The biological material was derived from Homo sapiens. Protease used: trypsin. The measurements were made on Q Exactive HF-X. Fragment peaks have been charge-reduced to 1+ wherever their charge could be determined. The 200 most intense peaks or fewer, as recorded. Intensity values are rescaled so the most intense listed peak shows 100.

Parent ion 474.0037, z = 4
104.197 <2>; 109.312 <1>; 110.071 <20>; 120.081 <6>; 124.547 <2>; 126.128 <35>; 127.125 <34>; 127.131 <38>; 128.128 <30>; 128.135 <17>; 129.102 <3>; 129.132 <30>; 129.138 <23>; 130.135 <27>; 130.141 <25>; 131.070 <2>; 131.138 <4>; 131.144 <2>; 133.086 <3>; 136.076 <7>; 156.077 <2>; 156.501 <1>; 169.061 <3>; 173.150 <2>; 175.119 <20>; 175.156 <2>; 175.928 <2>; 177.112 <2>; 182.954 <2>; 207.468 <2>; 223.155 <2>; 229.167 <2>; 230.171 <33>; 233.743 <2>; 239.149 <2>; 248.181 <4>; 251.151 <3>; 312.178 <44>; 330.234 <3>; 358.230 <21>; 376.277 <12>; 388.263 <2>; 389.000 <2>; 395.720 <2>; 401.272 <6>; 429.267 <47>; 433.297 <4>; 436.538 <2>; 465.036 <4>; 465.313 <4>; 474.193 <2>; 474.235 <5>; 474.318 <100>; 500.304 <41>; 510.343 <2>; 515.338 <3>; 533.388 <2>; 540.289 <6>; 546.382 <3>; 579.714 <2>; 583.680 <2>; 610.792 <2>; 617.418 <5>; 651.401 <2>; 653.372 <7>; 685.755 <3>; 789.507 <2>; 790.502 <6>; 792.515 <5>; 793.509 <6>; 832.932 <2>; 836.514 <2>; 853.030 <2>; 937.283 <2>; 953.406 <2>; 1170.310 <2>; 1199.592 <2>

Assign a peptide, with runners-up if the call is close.
[+229.1629]-QAAVGQGDFHLLDHR
Probability correct: 99%

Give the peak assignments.
429.267 [b2], 312.178 [y2], 500.304 [b3], 127.131 [reporter ion], 126.128 [reporter ion], 127.125 [reporter ion], 230.171 [whole tag], 129.132 [reporter ion], 128.128 [reporter ion], 130.135 [reporter ion], 130.141 [reporter ion], 129.138 [reporter ion], 358.230 [b1], 175.119 [y1], 110.071 [Imm-H], 128.135 [reporter ion], 653.372 [y5], 401.272 [a2], 120.081 [Imm-F], 540.289 [y4], 131.138 [reporter ion], 330.234 [a1], 251.151 [int. HL], 223.155 [int. HL-CO], 395.720 [y6^2], 610.792 [y10-NH3^2], 131.144 [reporter ion]

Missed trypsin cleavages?
The peptide contains none.

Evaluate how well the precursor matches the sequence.
Since the calculated m/z is 474.0037, the error works out to +0.1 ppm.